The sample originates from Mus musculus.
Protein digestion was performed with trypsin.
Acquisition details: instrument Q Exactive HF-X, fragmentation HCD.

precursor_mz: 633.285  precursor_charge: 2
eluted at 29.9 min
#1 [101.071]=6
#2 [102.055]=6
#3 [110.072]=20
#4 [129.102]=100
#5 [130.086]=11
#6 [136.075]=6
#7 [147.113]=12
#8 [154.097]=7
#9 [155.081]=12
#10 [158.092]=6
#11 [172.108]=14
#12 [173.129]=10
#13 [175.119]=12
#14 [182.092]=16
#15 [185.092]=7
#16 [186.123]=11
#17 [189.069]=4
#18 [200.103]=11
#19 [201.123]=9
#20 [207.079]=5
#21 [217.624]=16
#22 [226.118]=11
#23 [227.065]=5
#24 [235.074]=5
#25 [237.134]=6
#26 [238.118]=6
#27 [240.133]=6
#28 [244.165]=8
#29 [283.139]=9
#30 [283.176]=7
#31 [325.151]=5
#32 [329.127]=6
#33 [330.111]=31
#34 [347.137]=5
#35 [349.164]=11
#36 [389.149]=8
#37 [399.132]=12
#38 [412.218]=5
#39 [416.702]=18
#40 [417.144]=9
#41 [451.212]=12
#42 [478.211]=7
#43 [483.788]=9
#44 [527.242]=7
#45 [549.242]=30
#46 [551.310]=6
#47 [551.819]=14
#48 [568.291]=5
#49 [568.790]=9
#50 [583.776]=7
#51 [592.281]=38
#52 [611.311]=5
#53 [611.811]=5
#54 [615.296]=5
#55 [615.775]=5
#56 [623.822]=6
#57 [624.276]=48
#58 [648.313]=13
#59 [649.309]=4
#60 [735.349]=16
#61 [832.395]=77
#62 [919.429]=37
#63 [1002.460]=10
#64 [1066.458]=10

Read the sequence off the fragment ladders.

The precursor ion (m/z 633.285, charge 2+) has a neutral mass of 1264.555 Da.

y ladder from the C-terminus, baseline water + proton = 19.018:
y1 175.119: +156.101 = R
y3 349.164: +174.045 = tentatively A + C, or S + S, order unknown
y4 478.211: +129.047 = E
y5 549.242: +71.031 = A
y6 648.313: +99.071 = V
y7 735.349: +87.036 = S
y8 832.395: +97.046 = P
y9 919.429: +87.034 = S
y10 1066.458: +147.029 = M(+15.99)
Delta mass, final y ion to intact peptide (MH+): 199.10 = tentatively A + Q, order unknown

The b ions, taken from the N-terminus, build up from a proton (1.007):
b2 200.103: +199.096 = tentatively A + Q, order unknown
b3 347.137: +147.034 = M(+15.99)

Together the steps give [199.096]M(ox)SPSVAE[174.045]R, with each open stretch written as its mass.

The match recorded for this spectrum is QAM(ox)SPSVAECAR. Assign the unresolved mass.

QA weighs 199.096, for the gap of 199.096.
CA weighs 174.046, for the gap of 174.045.
Whole peptide: calculated 1264.554 Da, measured 1264.555.

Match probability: 99%
Peak identities:
* 832.395 = y8
* 624.276 = parent-H2O++
* 919.429 = y9
* 330.111 = b3-NH3
* 549.242 = y5
* 416.702 = y8++
* 182.092 = b2-H2O
* 735.349 = y7
* 172.108 = a2
* 648.313 = y6
* 451.212 = y9-H2O++
* 175.119 = y1
* 349.164 = y3
* 200.103 = b2
* 1002.460 = y10-CH4SO
* 1066.458 = y10
* 283.139 = b3-CH4SO
* 417.144 = b4-NH3
* 185.092 = internal SP
* 478.211 = y4
* 158.092 = y1-NH3
* 329.127 = b3-H2O
* 101.071 = a1
* 102.055 = immonium E
* 347.137 = b3
* 235.074 = internal M(ox)S
* 207.079 = internal M(ox)S-CO